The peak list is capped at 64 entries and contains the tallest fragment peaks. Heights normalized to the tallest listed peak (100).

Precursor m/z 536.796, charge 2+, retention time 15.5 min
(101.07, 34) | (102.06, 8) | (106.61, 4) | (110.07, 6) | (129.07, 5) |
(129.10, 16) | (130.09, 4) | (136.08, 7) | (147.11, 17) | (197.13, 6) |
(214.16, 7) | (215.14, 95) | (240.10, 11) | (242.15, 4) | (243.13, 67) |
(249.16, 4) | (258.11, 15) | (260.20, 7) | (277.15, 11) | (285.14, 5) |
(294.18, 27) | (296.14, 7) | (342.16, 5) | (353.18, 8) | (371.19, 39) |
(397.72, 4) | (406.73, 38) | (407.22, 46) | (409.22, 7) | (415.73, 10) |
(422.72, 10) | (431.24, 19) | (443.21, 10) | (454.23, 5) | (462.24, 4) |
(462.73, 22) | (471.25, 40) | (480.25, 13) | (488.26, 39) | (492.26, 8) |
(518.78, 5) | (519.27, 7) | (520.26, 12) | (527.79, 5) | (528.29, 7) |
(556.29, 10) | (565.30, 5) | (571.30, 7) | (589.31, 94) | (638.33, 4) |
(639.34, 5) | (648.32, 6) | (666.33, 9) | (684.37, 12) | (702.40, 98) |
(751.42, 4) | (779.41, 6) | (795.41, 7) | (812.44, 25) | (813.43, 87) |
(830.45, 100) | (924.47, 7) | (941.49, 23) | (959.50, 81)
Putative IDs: {"IEQLTGHFK": 0.99}
Mods: none
Formula: C49H77N13O14
Bond coverage: 8 of 8
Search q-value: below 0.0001
From protein: Small ribosomal subunit protein uS15 (rpsO, Q72ER5)
Location: 36-44
Taxon: Nitratidesulfovibrio vulgaris
Residues the ladder does not order: none
Ion assignments: 101.07 (Q immonium); 102.06 (E immonium); 110.07 (H immonium); 129.10 (y1-H2O); 130.09 (y1-NH3); 147.11 (y1); 214.16 (int(QL-CO)); 215.14 (a2); 240.10 (int(EQ-H2O)); 242.15 (int(QL)); 243.13 (b2); 258.11 (int(EQ)); 277.15 (y2-NH3); 285.14 (int(HF)); 294.18 (y2); 296.14 (int(TGH)); 342.16 (int(GHF)); 353.18 (b3-H2O); 371.19 (b3); 406.73 (y7-H2O++); 407.22 (y7-NH3++); 409.22 (int(LTGH)); 415.73 (y7++); 431.24 (y3); 443.21 (int(TGHF)); 471.25 (y8-H2O++); 480.25 (y8++); 488.26 (y4); 527.79 (precursor-H2O++); 528.29 (precursor-H2O++ isotope); 571.30 (y5-H2O); 589.31 (y5); 702.40 (y6); 751.42 (a7); 779.41 (b7); 812.44 (y7-H2O); 813.43 (y7-NH3); 830.45 (y7); 941.49 (y8-H2O); 959.50 (y8)

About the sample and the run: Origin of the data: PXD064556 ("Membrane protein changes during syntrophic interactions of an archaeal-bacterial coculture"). Species in the dataset: Nitratidesulfovibrio vulgaris str. Hildenborough and Methanococcus maripaludis S2. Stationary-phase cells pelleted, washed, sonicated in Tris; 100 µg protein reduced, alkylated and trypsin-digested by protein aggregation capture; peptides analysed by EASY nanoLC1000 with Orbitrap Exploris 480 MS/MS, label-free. Sample details: material: whole cells; medium: CCMA medium, anaerobic, 37 °C; time: stationary phase. Cleaved with trypsin. Instrument = Orbitrap Exploris 480; fragmentation = HCD.